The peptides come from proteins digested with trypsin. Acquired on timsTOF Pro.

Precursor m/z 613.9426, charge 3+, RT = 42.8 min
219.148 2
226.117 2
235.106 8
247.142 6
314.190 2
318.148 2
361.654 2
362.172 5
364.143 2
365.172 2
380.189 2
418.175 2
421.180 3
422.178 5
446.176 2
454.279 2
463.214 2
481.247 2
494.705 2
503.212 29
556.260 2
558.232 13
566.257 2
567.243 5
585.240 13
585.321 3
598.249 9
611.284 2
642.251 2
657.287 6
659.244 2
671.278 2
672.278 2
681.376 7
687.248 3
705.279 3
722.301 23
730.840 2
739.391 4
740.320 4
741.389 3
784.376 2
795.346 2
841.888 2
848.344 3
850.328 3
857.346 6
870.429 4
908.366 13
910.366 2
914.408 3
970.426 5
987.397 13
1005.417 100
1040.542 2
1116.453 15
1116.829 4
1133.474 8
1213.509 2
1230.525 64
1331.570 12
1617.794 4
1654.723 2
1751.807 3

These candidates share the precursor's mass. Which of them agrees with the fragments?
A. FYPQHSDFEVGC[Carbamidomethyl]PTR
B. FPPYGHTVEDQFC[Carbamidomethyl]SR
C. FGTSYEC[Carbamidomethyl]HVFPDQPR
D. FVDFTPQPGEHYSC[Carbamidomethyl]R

D
Series b and y, matched ions: 0 for A, 1 for B, 1 for C and 13 for D.

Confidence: confident, 99%
Fragment assignments: y8 1005.417 | y10 1230.525 | y8 2+ 503.212 | y5 722.301 | y9-NH3 1116.453 | y4 585.240 | y7 908.366 | y9-H2O 2+ 558.232 | y8-H2O 987.397 | y11 1331.570 | y9 1133.474 | b2 247.142 | y11-H2O 2+ 657.287 | y3 422.178 | y9 2+ 567.243 | b3 362.172 | y5-NH3 705.279 | int PGEH 421.180 | a2 219.148 | y8-NH3 2+ 494.705 | int PQPG 380.189 | int PQ 226.117 | y7-NH3 2+ 446.176 | y5 2+ 361.654 | y10-NH3 1213.509 | int VDFT 463.214 | int PGEHYS 671.278
Probably co-isolated: SADM[Oxidation]EHLGIMGPMIHGK, 3+, precursor 613.95. Ions: y7 739.391 | b8 857.346 | y8 870.429 | b9 970.426